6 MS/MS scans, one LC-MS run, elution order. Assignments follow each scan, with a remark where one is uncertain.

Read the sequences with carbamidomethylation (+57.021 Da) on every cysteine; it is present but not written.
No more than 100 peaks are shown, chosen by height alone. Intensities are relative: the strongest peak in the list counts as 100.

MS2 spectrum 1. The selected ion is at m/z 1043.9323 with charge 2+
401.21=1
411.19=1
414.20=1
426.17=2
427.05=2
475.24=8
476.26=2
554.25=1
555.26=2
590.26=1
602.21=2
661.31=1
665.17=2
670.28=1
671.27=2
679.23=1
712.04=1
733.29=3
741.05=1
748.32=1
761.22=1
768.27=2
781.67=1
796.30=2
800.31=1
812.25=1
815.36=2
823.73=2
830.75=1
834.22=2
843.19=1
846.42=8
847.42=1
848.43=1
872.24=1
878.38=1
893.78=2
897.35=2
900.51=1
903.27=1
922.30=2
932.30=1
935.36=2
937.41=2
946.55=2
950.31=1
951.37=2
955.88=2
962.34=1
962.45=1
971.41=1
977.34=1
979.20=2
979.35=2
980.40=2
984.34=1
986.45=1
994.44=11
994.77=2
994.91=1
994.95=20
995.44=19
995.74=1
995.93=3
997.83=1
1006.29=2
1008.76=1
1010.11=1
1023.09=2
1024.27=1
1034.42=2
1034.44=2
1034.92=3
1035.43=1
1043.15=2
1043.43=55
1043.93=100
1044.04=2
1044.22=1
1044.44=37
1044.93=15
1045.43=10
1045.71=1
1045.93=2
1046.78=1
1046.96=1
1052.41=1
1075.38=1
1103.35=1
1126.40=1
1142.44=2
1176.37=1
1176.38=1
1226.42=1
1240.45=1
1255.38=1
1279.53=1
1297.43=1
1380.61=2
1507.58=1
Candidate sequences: no reliable match

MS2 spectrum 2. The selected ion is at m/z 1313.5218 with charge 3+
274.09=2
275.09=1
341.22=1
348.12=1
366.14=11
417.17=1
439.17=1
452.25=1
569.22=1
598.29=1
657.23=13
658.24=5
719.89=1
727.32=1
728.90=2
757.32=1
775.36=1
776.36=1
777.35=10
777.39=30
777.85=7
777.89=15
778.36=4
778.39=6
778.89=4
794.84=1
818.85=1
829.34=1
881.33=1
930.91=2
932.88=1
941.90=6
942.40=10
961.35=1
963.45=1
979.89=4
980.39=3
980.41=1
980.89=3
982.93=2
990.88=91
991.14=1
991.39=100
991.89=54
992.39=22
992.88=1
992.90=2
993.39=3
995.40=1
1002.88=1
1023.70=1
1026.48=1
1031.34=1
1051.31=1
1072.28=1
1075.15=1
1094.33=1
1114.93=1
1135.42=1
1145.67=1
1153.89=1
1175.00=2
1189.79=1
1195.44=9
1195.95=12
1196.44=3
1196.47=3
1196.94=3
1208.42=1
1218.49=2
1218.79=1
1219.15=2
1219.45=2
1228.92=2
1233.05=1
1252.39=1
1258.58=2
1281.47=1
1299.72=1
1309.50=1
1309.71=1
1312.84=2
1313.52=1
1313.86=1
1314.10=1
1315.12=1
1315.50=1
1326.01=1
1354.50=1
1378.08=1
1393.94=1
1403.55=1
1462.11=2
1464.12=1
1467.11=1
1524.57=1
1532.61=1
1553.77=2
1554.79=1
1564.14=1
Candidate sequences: unknown

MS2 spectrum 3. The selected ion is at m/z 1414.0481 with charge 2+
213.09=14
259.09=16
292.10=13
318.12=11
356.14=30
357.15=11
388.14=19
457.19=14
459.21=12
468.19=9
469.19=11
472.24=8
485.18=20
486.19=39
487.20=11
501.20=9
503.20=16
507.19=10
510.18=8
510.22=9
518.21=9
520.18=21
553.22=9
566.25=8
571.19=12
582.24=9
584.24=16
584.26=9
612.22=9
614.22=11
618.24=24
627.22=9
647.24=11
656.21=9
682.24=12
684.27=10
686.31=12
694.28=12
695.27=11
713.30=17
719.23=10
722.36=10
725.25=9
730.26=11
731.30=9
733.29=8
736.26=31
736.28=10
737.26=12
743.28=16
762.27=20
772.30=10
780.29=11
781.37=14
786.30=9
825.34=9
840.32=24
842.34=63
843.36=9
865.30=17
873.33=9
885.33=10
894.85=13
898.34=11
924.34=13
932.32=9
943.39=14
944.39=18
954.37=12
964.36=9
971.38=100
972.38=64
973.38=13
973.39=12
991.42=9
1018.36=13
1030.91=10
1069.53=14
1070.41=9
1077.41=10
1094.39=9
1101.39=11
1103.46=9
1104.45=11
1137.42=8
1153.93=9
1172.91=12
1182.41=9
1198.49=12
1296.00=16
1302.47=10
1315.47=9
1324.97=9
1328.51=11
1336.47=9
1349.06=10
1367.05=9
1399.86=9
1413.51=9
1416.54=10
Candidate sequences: unknown

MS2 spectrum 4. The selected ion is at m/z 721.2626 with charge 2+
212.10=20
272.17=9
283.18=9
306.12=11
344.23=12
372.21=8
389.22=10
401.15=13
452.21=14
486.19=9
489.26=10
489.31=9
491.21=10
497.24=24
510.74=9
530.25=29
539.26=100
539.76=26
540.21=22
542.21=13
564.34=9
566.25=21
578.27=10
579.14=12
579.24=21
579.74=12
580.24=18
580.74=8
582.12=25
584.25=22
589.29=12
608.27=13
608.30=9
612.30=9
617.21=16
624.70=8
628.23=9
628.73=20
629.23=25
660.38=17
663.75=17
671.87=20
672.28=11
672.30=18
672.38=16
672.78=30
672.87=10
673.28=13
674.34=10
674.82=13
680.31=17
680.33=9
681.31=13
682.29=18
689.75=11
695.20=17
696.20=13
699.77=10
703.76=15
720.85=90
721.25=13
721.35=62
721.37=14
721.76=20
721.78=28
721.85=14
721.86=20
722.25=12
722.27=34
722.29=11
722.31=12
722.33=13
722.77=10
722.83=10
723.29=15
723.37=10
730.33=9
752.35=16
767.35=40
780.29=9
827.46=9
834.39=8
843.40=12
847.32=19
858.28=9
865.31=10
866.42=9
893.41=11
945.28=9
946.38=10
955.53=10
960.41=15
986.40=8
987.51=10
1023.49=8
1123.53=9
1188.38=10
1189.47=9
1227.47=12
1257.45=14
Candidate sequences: no confident match

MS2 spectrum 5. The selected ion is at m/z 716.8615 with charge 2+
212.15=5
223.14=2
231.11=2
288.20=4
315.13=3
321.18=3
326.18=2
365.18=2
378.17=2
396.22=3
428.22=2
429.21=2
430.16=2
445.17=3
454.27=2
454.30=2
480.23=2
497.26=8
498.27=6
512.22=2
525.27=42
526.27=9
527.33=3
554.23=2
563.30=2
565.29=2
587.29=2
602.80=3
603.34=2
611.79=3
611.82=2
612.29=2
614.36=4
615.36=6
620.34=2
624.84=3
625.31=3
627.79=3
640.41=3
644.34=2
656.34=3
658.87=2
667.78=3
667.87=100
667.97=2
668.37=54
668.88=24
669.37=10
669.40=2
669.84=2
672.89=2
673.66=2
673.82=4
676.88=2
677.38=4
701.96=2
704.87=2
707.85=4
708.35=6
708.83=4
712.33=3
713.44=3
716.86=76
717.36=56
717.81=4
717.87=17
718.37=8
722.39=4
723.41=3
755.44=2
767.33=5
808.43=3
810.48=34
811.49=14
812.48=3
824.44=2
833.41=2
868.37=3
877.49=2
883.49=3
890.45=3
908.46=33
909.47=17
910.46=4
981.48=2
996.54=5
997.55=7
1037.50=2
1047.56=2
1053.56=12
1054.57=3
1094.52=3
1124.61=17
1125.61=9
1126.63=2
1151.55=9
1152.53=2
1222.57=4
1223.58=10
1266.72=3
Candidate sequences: not identified

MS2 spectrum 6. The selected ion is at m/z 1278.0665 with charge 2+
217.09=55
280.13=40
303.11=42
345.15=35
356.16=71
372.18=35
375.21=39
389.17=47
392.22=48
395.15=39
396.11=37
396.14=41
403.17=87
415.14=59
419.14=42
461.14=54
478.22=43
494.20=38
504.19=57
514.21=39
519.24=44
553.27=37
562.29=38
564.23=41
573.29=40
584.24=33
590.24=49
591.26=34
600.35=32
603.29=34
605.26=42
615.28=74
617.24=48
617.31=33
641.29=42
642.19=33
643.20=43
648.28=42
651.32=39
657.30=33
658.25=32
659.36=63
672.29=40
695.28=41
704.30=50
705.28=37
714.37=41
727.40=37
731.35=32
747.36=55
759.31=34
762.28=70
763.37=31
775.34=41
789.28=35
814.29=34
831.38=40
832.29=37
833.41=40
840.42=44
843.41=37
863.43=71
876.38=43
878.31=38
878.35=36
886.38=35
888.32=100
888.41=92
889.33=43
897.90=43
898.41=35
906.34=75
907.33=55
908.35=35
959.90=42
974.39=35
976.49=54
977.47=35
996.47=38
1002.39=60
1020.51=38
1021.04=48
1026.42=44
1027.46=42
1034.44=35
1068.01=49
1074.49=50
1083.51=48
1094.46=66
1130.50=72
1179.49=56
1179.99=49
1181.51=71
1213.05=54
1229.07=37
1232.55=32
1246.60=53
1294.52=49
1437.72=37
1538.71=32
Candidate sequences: unassigned

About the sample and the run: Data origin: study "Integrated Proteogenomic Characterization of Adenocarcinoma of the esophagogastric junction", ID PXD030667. Organism: Homo sapiens. Proteolysis was carried out with trypsin. Instrument = autoflex.